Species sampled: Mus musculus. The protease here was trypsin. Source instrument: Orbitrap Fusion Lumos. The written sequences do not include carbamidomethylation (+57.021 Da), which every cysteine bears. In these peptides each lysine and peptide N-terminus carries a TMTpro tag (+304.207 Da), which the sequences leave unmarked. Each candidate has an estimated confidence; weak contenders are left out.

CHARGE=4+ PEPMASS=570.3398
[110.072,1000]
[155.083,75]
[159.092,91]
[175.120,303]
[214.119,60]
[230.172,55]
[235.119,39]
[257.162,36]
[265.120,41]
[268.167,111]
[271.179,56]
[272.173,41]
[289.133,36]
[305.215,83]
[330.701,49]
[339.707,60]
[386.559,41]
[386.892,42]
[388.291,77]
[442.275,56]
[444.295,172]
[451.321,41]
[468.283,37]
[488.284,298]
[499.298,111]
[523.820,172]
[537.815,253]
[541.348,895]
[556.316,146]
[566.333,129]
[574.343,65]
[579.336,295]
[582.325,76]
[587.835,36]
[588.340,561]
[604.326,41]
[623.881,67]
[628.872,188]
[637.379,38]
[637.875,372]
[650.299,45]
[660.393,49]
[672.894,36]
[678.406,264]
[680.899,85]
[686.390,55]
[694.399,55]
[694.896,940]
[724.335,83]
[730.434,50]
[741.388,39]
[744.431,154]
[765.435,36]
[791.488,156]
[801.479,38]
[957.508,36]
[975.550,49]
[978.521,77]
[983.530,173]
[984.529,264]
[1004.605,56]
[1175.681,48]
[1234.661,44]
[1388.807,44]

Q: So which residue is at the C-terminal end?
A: Arginine (R).

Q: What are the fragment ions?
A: 175.120 = y1, 444.295 = y4, 541.348 = y5, 271.179 = y5²⁺, 678.406 = y6, 339.707 = y6²⁺, 791.488 = y7, 1004.605 = y9, 975.550 = b6, 488.284 = b6²⁺, 537.815 = b7²⁺, 1175.681 = b8, 588.340 = b8²⁺, 637.875 = b9²⁺, 694.896 = b10²⁺, 744.431 = b11²⁺, 257.162 = y2-NH3, 579.336 = b8-H2O²⁺, 628.872 = b9-H2O²⁺, 686.390 = b10-NH3²⁺, 155.083 = internal PG, 214.119 = internal NV, 235.119 = internal HP, 268.167 = internal PGI, 110.072 = imm H, 305.215 = cleaved tag

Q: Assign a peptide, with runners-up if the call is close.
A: RLEGTNVTVNVLHPGIVR
Estimated confidence: secure, 99%